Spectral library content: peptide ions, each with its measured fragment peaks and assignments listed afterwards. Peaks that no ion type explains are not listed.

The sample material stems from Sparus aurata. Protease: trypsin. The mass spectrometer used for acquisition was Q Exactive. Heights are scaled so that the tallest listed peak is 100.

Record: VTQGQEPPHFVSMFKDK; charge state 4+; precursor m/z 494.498
147.112 ... 100 <y1+> / 173.128 ... 90 <a2+> / 183.112 ... 21 <b2-H2O+> / 201.122 ... 59 <b2+> / 262.138 ... 51 <y2+> / 537.301 ... 24 <y4+> / 569.787 ... 25 <y9++> / 618.313 ... 26 <y10++> /
666.838 ... 82 <y11++> / 667.339 ... 87 <y11++ iso1> / 755.372 ... 31 <y6+> / 854.440 ... 32 <y7+> / 1001.507 ... 35 <y8+>
Estimated probability: 99%

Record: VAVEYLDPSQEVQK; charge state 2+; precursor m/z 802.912
129.102 ... 9 <y1-H2O+> / 136.076 ... 15 <imm. Y> / 143.118 ... 13 <a2+> / 147.113 ... 10 <y1+> / 171.113 ... 53 <b2+> / 270.181 ... 6 <b3+> / 300.155 ... 17 <internal AVE> / 374.239 ... 7 <y3+> /
392.182 ... 10 <internal VEY> / 399.224 ... 7 <b4+> / 463.219 ... 13 <internal AVEY> / 541.262 ... 10 <internal PSQEV> / 562.285 ... 9 <b5+> / 815.424 ... 100 <y7+> / 930.451 ... 31 <y8+> / 1043.535 ... 14 <y9+> /
1206.604 ... 10 <y10+>
Estimated probability: 99%

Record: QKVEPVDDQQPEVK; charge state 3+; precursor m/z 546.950
129.102 ... 31 <y1-H2O+> / 130.086 ... 16 <y1-NH3+> / 147.113 ... 28 <y1+> / 169.133 ... 16 <internal PV-CO> / 197.128 ... 8 <internal PV> / 199.107 ... 7 <internal EP-CO> / 203.066 ... 5 <internal DD-CO> / 227.102 ... 35 <internal EP> /
231.061 ... 13 <internal DD> / 239.150 ... 12 <b2-H2O+> / 240.134 ... 14 <b2-NH3+> / 244.093 ... 8 <internal DQ> / 246.181 ... 42 <y2+> / 282.660 ... 14 <b5-H2O++> / 291.665 ... 10 <b5++> / 312.155 ... 12 <internal PVD> /
326.171 ... 21 <internal VEP> / 339.202 ... 10 <b3-NH3+> / 356.228 ... 8 <b3+> / 357.212 ... 9 <y3-H2O+> / 359.118 ... 7 <internal DDQ> / 389.707 ... 8 <b7-H2O++> / 427.181 ... 8 <internal PVDD> / 467.261 ... 15 <b4-H2O+> /
468.243 ... 22 <b4-NH3+> / 472.276 ... 100 <y4+> / 485.271 ... 12 <b4+> / 487.178 ... 7 <internal DDQQ> / 555.240 ... 6 <internal PVDDQ> / 564.314 ... 5 <b5-H2O+> / 565.296 ... 14 <b5-NH3+> / 582.324 ... 21 <b5+> /
583.306 ... 20 <y5-NH3+> / 600.336 ... 8 <y5+> / 663.381 ... 7 <b6-H2O+> / 664.366 ... 10 <b6-NH3+> / 711.366 ... 16 <y6-NH3+> / 728.391 ... 10 <y6+> / 843.419 ... 18 <y7+> / 941.424 ... 7 <y8-NH3+> /
958.446 ... 42 <y8+>
Estimated probability: 99%

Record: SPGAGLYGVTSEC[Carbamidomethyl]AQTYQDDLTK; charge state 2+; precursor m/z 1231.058
242.113 ... 34 <b3+> / 344.143 ... 17 <internal DDL> / 370.172 ... 19 <b5+> / 396.222 ... 28 <internal PGAGL> / 455.259 ... 46 <a6+> / 465.244 ... 54 <b6-H2O+> / 483.256 ... 40 <b6+> / 618.324 ... 21 <a7+> /
628.307 ... 18 <b7-H2O+> / 646.317 ... 29 <b7+> / 719.356 ... 26 <y6+> / 802.403 ... 40 <b9+> / 882.417 ... 43 <y7+> / 983.467 ... 39 <y8+> / 1094.497 ... 16 <y9-NH3+> / 1111.516 ... 18 <y9+> /
1182.557 ... 22 <y10+> / 1187.548 ... 21 <y22++> / 1342.589 ... 46 <y11+> / 1558.671 ... 43 <y13+> / 1659.707 ... 100 <y14+> / 1798.798 ... 19 <y16-NH3+> / 1815.793 ... 63 <y16+> / 1978.860 ... 46 <y17+>
Estimated probability: 99%